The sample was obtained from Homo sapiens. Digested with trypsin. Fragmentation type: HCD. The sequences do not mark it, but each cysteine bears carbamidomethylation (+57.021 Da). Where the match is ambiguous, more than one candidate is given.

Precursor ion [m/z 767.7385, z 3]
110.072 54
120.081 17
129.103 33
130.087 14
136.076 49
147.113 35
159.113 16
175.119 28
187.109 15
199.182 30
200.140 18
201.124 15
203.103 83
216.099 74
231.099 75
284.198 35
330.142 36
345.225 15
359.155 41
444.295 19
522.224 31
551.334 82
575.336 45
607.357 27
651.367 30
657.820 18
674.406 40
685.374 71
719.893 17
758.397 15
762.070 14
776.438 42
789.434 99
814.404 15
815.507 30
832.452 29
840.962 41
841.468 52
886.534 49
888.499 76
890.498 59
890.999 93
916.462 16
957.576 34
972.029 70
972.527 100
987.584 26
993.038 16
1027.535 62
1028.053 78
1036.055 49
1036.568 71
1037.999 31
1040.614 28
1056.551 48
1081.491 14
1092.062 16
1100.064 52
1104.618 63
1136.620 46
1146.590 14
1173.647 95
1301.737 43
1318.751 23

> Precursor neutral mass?
It is 2300.194 Da, since (m/z − 1.00728) × 3 gives that value.

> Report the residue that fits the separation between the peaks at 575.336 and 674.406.
The gap equals 99.070 and corresponds to valine (V), which has a residue mass of 99.068.

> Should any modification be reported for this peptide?
No, there is none to report.

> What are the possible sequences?
TEQYVELHKGEVVDVMVIGR
Confidence: 99%
Other possibilities: -

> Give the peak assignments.
m/z 175.119: y1
m/z 345.225: y3
m/z 444.295: y4
m/z 575.336: y5
m/z 674.406: y6
m/z 789.434: y7
m/z 888.499: y8
m/z 987.584: y9
m/z 1173.647: y11
m/z 1301.737: y12
m/z 651.367: y12(2+)
m/z 719.893: y13(2+)
m/z 776.438: y14(2+)
m/z 840.962: y15(2+)
m/z 890.498: y16(2+)
m/z 972.029: y17(2+)
m/z 1036.055: y18(2+)
m/z 231.099: b2
m/z 359.155: b3
m/z 522.224: b4
m/z 657.820: b11(2+)
m/z 814.404: b14(2+)
m/z 832.452: y15-NH3(2+)
m/z 1027.535: y18-NH3(2+)
m/z 1092.062: y19-NH3(2+)
m/z 203.103: a2
m/z 762.070: precursor-NH3(3+)
m/z 110.072: H immonium
m/z 136.076: Y immonium
m/z 841.468: y15(2+) iso1
m/z 890.999: y16(2+) iso1
m/z 972.527: y17(2+) iso1

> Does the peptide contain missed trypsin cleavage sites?
1; cleavage was missed after K9.

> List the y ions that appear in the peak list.
y1, y3, y4, y5, y6, y7, y8, y9, y11, y12, y13, y14, y15, y16, y17 and y18.

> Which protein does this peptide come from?
Gephyrin (GPHN, Q9NQX3), residues 716 to 735.

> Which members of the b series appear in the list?
b2, b3, b4, b11 and b14.